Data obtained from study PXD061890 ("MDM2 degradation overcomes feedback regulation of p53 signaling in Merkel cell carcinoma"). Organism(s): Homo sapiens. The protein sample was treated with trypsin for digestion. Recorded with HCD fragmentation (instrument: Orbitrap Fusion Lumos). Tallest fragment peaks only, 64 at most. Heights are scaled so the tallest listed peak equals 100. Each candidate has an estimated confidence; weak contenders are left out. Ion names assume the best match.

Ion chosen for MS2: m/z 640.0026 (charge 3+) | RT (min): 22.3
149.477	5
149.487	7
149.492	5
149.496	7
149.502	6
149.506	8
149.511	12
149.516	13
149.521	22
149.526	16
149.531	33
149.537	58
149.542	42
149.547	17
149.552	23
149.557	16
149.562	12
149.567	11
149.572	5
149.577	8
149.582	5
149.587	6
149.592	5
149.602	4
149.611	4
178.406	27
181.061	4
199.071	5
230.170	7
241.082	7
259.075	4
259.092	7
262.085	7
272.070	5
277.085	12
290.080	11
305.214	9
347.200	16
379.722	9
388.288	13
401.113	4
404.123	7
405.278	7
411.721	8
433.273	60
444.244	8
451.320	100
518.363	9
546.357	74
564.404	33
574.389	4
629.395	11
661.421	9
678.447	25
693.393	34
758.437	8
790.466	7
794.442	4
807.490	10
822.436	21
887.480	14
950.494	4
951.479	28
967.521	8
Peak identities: 451.32: y1 +K[+304.2071] | 564.40: y2 +L | 678.45: y3 +N | 807.49: y4 +E | 967.52: y5 +C[+57.0215] | 433.27: b1 +[+304.2071]-Q | 546.36: b2 +I | 693.39: b3 +M[+15.9949] | 822.44: b4 +E | 951.48: b5 +E | 661.42: y3-17 | 790.47: y4-17 | 950.49: y5-17 | 629.40: b3-64 | 758.44: b4-64 | 887.48: b5-64 | 405.28: a1 | 518.36: a2 | 794.44: a4 | 241.08: int EE-18 | 259.08: int M[+15.9949]E-18 | 259.09: int EE | 262.09: int EC[+57.0215]-28 | 272.07: int EC[+57.0215]-18 | 277.09: int M[+15.9949]E | 290.08: int EC[+57.0215] | 404.12: int C[+57.0215]EN | 305.21: whole tag
Best candidate: [+304.2071]-QIM[+15.9949]EEC[+57.0215]ENLK[+304.2071] 0.99
Chemical formula: C68[13C]14H138N16[15N]4O27S2
Monoisotopic mass: 1916.9833 Da
Error: +1.4 ppm
Intensity explained: 54%
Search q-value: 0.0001
From protein: Thyroid receptor-interacting protein 11 (TRIP11, Q15643)
Position in protein: 345-354
Species: Homo sapiens
Precursor neutral mass: 1916.986 Da